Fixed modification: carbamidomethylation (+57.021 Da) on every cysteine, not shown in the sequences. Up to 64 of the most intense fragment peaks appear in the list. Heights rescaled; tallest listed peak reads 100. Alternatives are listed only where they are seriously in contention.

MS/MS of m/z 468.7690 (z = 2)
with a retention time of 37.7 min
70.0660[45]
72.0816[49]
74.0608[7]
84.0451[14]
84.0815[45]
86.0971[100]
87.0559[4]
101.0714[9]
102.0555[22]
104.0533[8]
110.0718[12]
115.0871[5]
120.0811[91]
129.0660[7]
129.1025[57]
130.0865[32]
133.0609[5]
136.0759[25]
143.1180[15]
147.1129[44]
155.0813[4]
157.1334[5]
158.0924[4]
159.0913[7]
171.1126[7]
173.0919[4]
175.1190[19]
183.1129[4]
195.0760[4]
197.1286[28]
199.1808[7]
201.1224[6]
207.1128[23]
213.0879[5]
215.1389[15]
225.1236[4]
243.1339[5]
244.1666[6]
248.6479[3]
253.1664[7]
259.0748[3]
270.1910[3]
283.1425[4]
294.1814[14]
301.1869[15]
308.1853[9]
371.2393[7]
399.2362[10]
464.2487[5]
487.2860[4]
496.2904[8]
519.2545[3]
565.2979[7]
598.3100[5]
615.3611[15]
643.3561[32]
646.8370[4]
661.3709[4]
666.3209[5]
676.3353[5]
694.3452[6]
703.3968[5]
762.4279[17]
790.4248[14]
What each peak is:
  70.0660 immonium P
  84.0451 immonium E-H2O
  84.0815 immonium K-NH3
  86.0971 immonium L/I
  102.0555 immonium E
  120.0811 immonium F
  129.1025 y1-H2O
  130.0865 y1-NH3
  147.1129 y1
  248.6479 b4^2
  253.1664 b2-NH3
  270.1910 b2
  294.1814 y2
  371.2393 a3
  399.2362 b3
  496.2904 b4
  615.3611 a5
  643.3561 b5
  762.4279 a6
  790.4248 b6
Leading candidate: LREPFFK
Confidence in the match: 99%
PTMs: none; Formula: C46H69N11O10; Share of listed intensity explained: 60%; Bonds covered: 5 of 6; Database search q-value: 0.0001; From protein: TIGR02265 family protein (MXAN_5830, Q1D056); Taxon: Myxococcus xanthus; Measured neutral mass: 935.523 Da

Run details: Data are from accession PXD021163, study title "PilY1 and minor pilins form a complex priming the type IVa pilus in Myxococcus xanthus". Organism(s): Myxococcus xanthus DK 1622. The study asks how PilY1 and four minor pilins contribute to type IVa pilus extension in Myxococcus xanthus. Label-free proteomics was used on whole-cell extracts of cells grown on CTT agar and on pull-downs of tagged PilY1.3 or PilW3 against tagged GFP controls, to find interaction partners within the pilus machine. Experimental condition: strain: DK1622 derivative. Proteolysis: trypsin. Data acquired on Q Exactive.